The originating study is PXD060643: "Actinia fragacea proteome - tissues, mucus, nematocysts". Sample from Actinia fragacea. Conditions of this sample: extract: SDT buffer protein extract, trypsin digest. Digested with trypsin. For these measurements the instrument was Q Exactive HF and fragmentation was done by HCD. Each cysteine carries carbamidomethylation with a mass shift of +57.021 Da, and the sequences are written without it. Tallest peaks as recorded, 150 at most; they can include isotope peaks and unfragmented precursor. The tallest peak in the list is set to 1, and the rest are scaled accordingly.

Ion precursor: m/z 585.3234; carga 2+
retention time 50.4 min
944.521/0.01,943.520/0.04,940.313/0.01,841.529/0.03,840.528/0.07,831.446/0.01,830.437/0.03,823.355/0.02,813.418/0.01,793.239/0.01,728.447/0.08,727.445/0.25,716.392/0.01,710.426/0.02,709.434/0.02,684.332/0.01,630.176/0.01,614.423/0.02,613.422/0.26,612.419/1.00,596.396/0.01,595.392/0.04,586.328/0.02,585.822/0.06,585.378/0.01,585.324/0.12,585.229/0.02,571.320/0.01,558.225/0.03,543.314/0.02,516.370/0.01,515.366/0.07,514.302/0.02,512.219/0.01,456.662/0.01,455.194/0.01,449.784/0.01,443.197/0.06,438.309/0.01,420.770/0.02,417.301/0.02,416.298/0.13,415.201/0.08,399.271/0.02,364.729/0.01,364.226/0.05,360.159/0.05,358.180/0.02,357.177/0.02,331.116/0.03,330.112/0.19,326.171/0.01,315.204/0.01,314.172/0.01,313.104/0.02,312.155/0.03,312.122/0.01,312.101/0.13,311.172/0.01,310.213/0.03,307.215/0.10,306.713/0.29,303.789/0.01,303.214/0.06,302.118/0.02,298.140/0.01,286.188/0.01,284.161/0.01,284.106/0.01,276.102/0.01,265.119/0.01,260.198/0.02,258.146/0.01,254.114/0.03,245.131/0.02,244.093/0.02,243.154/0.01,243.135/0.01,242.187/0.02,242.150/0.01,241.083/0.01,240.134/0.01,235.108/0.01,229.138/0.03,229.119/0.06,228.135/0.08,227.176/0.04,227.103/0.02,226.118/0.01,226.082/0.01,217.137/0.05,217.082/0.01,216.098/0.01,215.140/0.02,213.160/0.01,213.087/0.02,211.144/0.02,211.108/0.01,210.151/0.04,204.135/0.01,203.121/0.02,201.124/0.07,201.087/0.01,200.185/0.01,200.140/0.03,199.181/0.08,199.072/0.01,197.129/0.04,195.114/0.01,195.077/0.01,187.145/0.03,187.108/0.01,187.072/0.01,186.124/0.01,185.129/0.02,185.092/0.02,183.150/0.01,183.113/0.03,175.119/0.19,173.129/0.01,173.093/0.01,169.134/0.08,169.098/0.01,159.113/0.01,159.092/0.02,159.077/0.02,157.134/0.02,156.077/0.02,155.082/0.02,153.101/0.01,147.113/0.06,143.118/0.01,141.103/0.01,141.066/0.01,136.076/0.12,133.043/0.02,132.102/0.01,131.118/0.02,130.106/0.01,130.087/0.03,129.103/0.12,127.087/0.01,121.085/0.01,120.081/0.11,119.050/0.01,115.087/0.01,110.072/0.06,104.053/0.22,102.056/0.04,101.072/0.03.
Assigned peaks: 101.072 immonium Q, 104.053 immonium M, 169.134 internal PV-CO, 175.119 y1, 185.092 internal DP-CO, 197.129 internal PV, 199.072 b2, 201.124 internal LD-CO, 213.087 internal DP, 213.160 internal VL, 217.137 internal ML-CO, 229.119 internal LD, 242.187 internal LK, 245.131 internal ML, 286.188 y2-NH3, 302.118 a3, 303.214 y2, 306.713 y5++, 307.215 y5++ iso1, 310.213 internal PVL, 312.101 b3-H2O, 312.155 internal DPV, 313.104 b3-H2O iso1, 326.171 internal LDP, 330.112 b3, 331.116 b3 iso1, 360.159 internal MLD, 364.226 y6++, 364.729 y6++ iso1, 399.271 y3-NH3, 415.201 a4, 416.298 y3, 417.301 y3 iso1, 420.770 y7++, 438.309 internal PVLK, 443.197 b4, 515.366 y4, 516.370 y4 iso1, 558.225 b5, 585.324 precursor++, 585.822 precursor++ iso1, 586.328 precursor++ iso2, 595.392 y5-NH3, 596.396 y5-NH3 iso1, 612.419 y5, 613.422 y5 iso1, 614.423 y5 iso2, 709.434 y6-H2O, 710.426 y6-NH3, 727.445 y6, 728.447 y6 iso1, 840.528 y7, 841.529 y7 iso1
Leading candidate: [Gln->pyro-Glu]-QSMLDPVLKR (confident, 99%)
Modified residues: cyclisation to pyroglutamate on the N-terminus | Monoisotopic mass: 1168.6274 Da | Share of listed intensity explained: 68% | Measured neutral mass: 1168.632 Da